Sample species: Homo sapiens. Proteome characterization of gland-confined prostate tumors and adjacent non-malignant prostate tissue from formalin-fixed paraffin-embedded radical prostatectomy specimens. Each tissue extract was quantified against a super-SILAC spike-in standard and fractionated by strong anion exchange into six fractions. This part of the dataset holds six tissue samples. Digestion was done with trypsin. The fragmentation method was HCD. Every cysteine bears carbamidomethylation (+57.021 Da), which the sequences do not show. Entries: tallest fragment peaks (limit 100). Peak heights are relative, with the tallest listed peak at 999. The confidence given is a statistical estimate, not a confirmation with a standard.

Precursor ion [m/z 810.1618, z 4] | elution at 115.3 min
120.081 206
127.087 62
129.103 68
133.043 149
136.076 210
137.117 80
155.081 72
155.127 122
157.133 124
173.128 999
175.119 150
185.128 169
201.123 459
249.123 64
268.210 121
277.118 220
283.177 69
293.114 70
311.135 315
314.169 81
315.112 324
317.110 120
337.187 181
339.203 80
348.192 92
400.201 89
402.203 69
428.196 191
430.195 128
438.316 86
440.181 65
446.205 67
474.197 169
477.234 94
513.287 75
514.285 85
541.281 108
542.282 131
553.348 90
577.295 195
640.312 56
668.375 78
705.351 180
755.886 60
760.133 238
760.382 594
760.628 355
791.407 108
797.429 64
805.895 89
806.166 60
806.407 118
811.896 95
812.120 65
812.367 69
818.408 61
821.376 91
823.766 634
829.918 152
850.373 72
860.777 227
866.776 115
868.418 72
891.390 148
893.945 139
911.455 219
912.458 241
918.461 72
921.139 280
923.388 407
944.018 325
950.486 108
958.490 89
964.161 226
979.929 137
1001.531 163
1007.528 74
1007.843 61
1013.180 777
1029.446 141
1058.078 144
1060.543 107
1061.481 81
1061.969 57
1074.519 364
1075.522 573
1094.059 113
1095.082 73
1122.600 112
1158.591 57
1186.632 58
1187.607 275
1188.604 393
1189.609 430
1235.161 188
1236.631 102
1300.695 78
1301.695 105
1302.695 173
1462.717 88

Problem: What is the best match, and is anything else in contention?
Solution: SIFEYEPGKSSILQHERPASLYQSSIDR - secure, 99%

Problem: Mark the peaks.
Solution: 120.081 is imm(F), 136.076 is imm(Y), 173.128 is a2, 175.119 is y1, 201.123 is b2, 283.177 is internal-PGK, 348.192 is b3, 440.181 is internal-FEY, 477.234 is b4, 577.295 is y5, 705.351 is y6, 760.133 is y26++++, 760.382 is y26++++ isotope, 760.628 is y26++++ 2nd isotope, 791.407 is y21+++, 805.895 is p-NH3++++, 823.766 is y22+++, 829.918 is y14++, 866.776 is y23+++, 868.418 is y7, 893.945 is y15++, 921.139 is y24+++, 950.486 is y16++, 964.161 is y25+++, 1013.180 is y26+++, 1094.059 is y19++, 1186.632 is y21++, 1235.161 is y22++, 1236.631 is y11